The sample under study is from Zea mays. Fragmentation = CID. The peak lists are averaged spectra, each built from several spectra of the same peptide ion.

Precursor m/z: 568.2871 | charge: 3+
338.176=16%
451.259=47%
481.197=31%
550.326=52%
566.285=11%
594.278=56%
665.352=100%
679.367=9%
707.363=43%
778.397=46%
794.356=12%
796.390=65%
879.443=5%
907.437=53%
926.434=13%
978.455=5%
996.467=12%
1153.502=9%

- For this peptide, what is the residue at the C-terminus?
  Arginine (R).

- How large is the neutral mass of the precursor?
  1701.839 Da, which is the difference m/z − 1.00728 multiplied by 3.

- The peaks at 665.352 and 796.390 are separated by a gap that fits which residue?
  Gap: 131.038 | Match: methionine (M) | Residue mass: 131.040

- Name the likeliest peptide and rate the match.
  IDHDILAEMDVLYR
Confidence in the match: almost certain, 99%
Also possible: n/a

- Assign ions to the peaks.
  338.176 (y2+); 451.259 (y3+); 550.326 (y4+); 665.352 (y5+); 796.390 (y6+); 996.467 (y8+); 481.197 (b4+); 594.278 (b5+); 707.363 (b6+); 778.397 (b7+); 907.437 (b8+); 1153.502 (b10+); 978.455 (y8-H2O+); 566.285 (a5+); 679.367 (a6+); 879.443 (a8+)